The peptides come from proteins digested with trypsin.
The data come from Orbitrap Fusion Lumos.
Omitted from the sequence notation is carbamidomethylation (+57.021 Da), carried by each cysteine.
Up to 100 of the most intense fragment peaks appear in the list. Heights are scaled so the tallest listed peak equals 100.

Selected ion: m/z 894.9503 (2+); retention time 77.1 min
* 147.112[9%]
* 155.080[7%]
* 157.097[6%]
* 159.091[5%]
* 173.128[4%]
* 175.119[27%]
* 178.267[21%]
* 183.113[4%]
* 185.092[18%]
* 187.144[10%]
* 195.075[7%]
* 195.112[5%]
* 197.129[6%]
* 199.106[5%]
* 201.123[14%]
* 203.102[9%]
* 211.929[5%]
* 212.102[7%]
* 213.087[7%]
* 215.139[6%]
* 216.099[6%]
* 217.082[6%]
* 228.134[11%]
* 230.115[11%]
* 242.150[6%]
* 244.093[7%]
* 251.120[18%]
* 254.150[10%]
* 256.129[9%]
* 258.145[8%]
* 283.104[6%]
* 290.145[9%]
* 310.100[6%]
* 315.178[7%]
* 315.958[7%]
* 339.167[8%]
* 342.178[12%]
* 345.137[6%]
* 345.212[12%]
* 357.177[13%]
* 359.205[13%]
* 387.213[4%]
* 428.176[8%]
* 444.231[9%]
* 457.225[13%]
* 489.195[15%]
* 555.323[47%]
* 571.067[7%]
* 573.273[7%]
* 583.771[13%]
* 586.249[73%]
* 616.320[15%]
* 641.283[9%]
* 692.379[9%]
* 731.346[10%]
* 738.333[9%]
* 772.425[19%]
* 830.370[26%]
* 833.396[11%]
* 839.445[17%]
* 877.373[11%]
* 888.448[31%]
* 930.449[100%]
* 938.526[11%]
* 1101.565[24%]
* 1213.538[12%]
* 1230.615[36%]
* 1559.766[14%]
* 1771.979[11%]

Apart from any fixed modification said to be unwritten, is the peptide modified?
The answer is no.

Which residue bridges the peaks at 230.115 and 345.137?
The gap amounts to 115.022; the matching residue is aspartate (D) at residue mass 115.027.

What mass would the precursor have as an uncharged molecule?
1787.886 Da, where the mass equals 2 times (m/z − 1.00728).

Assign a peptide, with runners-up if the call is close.
TQDTLEYVFHPVPSR
Confidence in the match: 99%

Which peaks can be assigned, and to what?
175.119 is y1, 212.102 is b2-H2O, 213.087 is b2-NH3, 230.115 is b2, 342.178 is y3-NH3, 345.137 is b3, 359.205 is y3, 428.176 is b4-H2O, 555.323 is y5, 692.379 is y6, 839.445 is y7, 938.526 is y8, 1101.565 is y9, 1230.615 is y10, 1559.766 is y13

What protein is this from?
Farnesoic acid O-methyl transferase domain-containing protein (g.33185, A0A1B6GJC7, Cuerna arida), residues 7 to 21; it is shared, with other genes numbering 2.

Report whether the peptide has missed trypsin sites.
Count: 0.